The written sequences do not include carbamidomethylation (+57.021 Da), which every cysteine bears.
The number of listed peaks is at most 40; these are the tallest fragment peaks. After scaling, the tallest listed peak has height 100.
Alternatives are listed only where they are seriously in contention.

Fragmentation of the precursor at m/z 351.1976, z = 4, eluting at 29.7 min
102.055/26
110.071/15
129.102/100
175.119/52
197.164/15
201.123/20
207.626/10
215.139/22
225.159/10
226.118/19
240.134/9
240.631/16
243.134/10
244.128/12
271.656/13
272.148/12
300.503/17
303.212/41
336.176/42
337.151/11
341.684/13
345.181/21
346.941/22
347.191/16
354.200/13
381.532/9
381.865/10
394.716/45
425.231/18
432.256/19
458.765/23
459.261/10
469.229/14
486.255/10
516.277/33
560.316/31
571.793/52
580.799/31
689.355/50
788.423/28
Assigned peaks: 175.119 -> y1; 303.212 -> y2; 432.256 -> y3; 560.316 -> y4; 689.355 -> y5; 345.181 -> y5²⁺; 788.423 -> y6; 394.716 -> y6²⁺; 458.765 -> y7²⁺; 516.277 -> y8²⁺; 580.799 -> y9²⁺; 425.231 -> y10³⁺; 486.255 -> b4; 207.626 -> y3-H2O²⁺; 271.656 -> y4-H2O²⁺; 272.148 -> y4-NH3²⁺; 336.176 -> y5-H2O²⁺; 571.793 -> y9-H2O²⁺; 225.159 -> b2-NH3; 354.200 -> b3-NH3; 469.229 -> b4-NH3; 346.941 -> parent-NH3⁴⁺; 215.139 -> int LE-CO; 243.134 -> int LE; 244.128 -> int DK; 102.055 -> imm. E; 347.191 -> parent-NH3⁴⁺ isotope
Sequence: KLEDKVEQEKR (0.99)
PTMs: none | Formula: C59H104N18O21 | Monoisotopic mass: 1400.7623 Da | Precursor error: -0.7 ppm | Matched intensity: 72% | From protein: GTPase IMAP family member 4 (GIMAP4, Q9NUV9) | Residues: 265-275

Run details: Source organism: Homo sapiens. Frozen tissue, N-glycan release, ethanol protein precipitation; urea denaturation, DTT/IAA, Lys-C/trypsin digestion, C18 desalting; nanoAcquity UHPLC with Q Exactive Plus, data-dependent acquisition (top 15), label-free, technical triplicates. Experimental condition: material: lung tissue; clinical group: lung adenocarcinoma tumor; method: nanoLC-MS/MS, Q Exactive Plus, data-dependent, label-free. Protease: trypsin. Acquired with HCD fragmentation.